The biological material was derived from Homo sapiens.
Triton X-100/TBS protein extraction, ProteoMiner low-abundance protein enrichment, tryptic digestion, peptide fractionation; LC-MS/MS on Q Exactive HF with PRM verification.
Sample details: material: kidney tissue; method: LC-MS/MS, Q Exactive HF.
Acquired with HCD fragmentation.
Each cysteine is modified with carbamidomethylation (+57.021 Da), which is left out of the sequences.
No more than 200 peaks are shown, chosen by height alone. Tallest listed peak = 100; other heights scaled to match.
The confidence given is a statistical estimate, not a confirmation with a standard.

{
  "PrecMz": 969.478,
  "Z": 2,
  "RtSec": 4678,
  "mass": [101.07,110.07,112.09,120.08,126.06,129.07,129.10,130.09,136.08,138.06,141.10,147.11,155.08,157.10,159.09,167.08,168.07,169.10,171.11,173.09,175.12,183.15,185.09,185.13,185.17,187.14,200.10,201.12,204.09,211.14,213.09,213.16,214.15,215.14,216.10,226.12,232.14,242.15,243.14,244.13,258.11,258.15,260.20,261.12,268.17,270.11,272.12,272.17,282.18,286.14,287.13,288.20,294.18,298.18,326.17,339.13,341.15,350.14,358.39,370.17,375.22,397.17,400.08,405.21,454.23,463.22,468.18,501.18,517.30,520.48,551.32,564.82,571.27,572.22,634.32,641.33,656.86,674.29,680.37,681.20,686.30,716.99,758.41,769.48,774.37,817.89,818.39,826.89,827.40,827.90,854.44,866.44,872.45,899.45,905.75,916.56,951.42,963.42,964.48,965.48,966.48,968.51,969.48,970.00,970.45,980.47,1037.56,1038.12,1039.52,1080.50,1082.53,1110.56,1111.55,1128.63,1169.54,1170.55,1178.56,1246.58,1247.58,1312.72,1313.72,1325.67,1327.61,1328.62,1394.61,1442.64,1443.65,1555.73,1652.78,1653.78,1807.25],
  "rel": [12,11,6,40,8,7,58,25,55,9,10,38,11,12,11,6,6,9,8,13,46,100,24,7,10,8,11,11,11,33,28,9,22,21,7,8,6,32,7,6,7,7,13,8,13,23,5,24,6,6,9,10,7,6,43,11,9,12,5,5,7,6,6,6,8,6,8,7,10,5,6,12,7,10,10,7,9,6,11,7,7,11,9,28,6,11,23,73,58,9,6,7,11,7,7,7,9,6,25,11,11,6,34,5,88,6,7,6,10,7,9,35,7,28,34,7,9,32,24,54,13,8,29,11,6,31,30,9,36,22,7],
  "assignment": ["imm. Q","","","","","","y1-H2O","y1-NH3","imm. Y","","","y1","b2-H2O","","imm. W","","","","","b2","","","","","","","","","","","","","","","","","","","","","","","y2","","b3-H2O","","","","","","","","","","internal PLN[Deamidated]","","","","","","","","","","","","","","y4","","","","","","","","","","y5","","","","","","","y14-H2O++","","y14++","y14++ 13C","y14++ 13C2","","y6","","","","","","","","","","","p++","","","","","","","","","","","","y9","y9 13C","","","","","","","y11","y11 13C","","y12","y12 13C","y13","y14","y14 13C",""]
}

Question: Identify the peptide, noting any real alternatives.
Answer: ATIPLN[Deamidated]GTSDTWYQELK
Confidence in the match: very strong

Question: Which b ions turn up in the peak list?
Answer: b2.

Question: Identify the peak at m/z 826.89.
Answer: The signal at m/z 826.89 is annotated y14++: the last 14 residues (PLNGTSDTWYQELK), charge 2+.

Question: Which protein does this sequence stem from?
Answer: Tight junction protein ZO-3 (TJP3, O95049), residues 741 to 757.

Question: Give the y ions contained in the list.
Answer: y1, y2, y4, y5, y6, y9, y11, y12, y13 and y14.